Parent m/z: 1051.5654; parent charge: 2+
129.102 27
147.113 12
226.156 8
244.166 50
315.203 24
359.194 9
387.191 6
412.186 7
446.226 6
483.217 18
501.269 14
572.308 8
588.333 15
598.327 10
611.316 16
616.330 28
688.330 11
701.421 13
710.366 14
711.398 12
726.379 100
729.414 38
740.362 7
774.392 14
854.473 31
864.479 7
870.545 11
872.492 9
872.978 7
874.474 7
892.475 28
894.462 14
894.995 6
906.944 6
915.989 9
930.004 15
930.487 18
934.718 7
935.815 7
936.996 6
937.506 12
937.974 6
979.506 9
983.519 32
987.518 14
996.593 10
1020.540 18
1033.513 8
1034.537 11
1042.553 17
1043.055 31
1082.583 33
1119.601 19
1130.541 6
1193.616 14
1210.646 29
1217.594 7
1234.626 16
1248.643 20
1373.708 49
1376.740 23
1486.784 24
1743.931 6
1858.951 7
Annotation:
- y(1), 147.113
- y(2), 244.166
- y(3), 315.203
- y(5), 501.269
- y(6), 572.308
- y(8), 726.379
- y(9), 854.473
- y(10), 983.519
- y(11), 1082.583
- y(12), 1210.646
- y(13), 1373.708
- y(14), 1486.784
- y(17), 1743.931
- y(18)++, 936.996
- y(19)++, 987.518
- b(3), 359.194
- b(4), 446.226
- b(6), 616.330
- b(7), 729.414
- b(8), 892.475
- b(9), 1020.540
- b(10), 1119.601
- b(11), 1248.643
- b(12), 1376.740
- b(17)++, 894.462
- b(18), 1858.951
- y(1)-H2O, 129.102
- y(2)-H2O, 226.156
- y(7)-H2O, 611.316
- y(12)-NH3, 1193.616
- b(6)-H2O, 598.327
- b(7)-H2O, 711.398
- b(8)-H2O, 874.474
- a(6), 588.333
- a(7), 701.421
- a(8), 864.479
- precursor-H2O++, 1042.553
- precursor-NH3++, 1043.055
- int ESGL, 387.191
- int PGAGE, 412.186
- int PGAGEA, 483.217
Candidate sequences:
* KTESGLLYQVEKPGAGEAPK: 99%
Molecular formula: C93H152N24O31
Share of listed intensity explained: 79%
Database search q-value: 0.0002

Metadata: The peptides result from digestion with trypsin. The instrument used was Q Exactive.